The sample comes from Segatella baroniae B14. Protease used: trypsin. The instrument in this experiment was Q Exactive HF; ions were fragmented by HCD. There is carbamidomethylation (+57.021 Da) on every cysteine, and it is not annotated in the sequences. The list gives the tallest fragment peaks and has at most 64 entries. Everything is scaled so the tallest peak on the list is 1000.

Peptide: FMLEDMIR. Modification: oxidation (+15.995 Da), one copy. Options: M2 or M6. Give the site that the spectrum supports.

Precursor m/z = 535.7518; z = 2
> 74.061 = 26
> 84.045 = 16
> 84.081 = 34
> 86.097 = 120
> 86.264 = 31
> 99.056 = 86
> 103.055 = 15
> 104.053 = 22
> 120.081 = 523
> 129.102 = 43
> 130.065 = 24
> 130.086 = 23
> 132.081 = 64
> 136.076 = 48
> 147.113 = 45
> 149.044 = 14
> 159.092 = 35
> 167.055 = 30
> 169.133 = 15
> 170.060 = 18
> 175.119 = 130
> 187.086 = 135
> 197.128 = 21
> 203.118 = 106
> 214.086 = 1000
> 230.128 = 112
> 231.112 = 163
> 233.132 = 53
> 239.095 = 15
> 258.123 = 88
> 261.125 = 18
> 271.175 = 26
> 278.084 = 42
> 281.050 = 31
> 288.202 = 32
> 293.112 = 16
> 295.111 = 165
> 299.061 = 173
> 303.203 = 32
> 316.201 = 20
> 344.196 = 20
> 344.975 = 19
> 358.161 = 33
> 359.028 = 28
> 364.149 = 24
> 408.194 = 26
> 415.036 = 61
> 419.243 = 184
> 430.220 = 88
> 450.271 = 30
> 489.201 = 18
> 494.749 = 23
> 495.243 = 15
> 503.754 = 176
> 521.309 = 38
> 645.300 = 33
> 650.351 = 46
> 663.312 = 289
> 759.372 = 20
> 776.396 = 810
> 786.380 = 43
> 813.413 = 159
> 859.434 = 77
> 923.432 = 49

For y3 at 419.243, y5 at 663.312 and y6 at 776.396, M2 gives a match and placement on M6 gives none. The site is M2: FM[Oxidation]LEDMIR.

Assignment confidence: 99%
Interpreted peaks:
| m/z | ion |
|---|---|
| 776.40 | y6 |
| 120.08 | immonium F |
| 663.31 | y5 |
| 419.24 | y3 |
| 503.75 | prec-CH4SO++ |
| 295.11 | b2 |
| 231.11 | b2-CH4SO |
| 175.12 | y1 |
| 86.10 | immonium L/I |
| 859.43 | y7-CH4SO |
| 233.13 | int M[Oxidation]L-CO |
| 923.43 | y7 |
| 358.16 | int LED |
| 645.30 | y5-H2O |
| 288.20 | y2 |
| 408.19 | b3 |
| 271.18 | y2-NH3 |
| 104.05 | immonium M |
| 759.37 | y6-NH3 |
| 344.20 | b3-CH4SO |
| 489.20 | int LEDM |
| 261.13 | int M[Oxidation]L |
| 84.05 | immonium E-H2O |
Looks chimeric with: AWYEAFGVK (2+, m/z 535.77): y1 147.11, b2 258.12, y3 303.20, y4 450.27, y5 521.31, y6 650.35, y7 813.41